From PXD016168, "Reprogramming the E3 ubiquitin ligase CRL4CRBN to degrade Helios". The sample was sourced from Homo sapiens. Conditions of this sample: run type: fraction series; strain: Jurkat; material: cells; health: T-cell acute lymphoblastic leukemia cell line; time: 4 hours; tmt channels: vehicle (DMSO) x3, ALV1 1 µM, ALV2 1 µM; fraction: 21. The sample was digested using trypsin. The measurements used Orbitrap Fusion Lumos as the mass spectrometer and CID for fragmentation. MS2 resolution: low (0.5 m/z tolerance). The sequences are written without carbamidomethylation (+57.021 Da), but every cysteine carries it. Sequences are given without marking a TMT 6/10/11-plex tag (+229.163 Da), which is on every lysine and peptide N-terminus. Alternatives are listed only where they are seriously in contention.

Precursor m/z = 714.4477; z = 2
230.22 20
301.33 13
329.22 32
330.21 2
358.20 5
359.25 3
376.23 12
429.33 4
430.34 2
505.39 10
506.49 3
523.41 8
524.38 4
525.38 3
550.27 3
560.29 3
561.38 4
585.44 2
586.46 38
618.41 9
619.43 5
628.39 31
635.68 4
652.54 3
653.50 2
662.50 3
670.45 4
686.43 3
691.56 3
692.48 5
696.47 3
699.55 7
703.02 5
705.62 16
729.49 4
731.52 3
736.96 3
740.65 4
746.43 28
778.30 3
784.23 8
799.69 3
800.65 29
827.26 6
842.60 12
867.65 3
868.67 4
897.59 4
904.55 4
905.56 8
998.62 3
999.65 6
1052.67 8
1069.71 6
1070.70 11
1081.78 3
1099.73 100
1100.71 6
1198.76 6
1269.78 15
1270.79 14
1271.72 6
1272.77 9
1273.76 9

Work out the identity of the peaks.
376.23 -> y1; 586.46 -> y3; 699.55 -> y4; 800.65 -> y5; 1099.73 -> y8; 329.22 -> b1; 628.39 -> b4; 729.49 -> b5; 842.60 -> b6; 1052.67 -> b8; 897.59 -> y6-H2O; 1081.78 -> y8-H2O; 301.33 -> a1; 705.62 -> precursor-H2O^2; 1100.71 -> y8 M+1

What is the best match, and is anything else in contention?
VPSDTLPLK (firm, 99%)